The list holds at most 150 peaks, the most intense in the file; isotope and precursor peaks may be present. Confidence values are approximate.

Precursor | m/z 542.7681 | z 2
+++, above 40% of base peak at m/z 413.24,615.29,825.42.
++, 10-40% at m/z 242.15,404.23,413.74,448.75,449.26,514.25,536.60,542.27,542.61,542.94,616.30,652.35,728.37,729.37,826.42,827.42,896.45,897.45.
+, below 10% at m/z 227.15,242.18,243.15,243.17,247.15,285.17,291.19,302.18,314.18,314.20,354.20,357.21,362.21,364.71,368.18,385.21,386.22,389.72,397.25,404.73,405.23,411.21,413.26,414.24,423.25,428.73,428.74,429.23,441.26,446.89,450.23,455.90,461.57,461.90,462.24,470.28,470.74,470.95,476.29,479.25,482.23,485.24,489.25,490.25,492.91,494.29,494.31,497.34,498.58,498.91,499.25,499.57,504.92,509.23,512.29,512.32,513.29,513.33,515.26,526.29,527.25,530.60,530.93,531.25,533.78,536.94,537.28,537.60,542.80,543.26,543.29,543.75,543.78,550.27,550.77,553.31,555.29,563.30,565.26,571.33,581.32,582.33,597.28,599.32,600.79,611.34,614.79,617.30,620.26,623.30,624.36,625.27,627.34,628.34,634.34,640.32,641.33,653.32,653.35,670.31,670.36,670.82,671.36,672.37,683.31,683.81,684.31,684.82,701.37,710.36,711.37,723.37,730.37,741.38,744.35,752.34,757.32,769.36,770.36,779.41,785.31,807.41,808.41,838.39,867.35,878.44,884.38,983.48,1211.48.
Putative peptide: TSAPLTEASAH
Assignment confidence: very strong, 99%
Modifications: none
Monoisotopic mass: 1083.5197 Da
Precursor error: +1.8 ppm
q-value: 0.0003
Source protein: Microtubule-associated protein 2 (MAP2, P11137)
Protein positions: 15-25
Taxon: Homo sapiens
Peptide ends: one end was not made by the enzyme
Fragment annotation: 825.42 is y8+, 413.24 is y8++, 615.29 is y6+, 826.42 is y8+ 13C, 728.37 is y7+, 448.75 is y9++, 896.45 is y9+, 616.30 is y6+ 13C, 514.25 is y5+, 729.37 is y7+ 13C, 404.23 is y8-H2O++, 897.45 is y9+ 13C, 242.15 is b3-H2O+, 385.21 is y4+, 807.41 is y8-H2O+, 983.48 is y10+, 314.18 is y3+, 597.28 is y6-H2O+, 571.33 is b6+, 710.36 is y7-H2O+, 878.44 is y9-H2O+, 808.41 is y8-H2O+ 13C, 357.21 is b4+, 515.26 is y5+ 13C, 711.37 is y7-H2O+ 13C

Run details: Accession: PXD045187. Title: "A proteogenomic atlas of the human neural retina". The analysed material came from Homo sapiens. The peptides come from proteins digested with chymotrypsin. Instrument of acquisition: timsTOF Pro 2. Fragment m/z values are accurate only to about 0.5.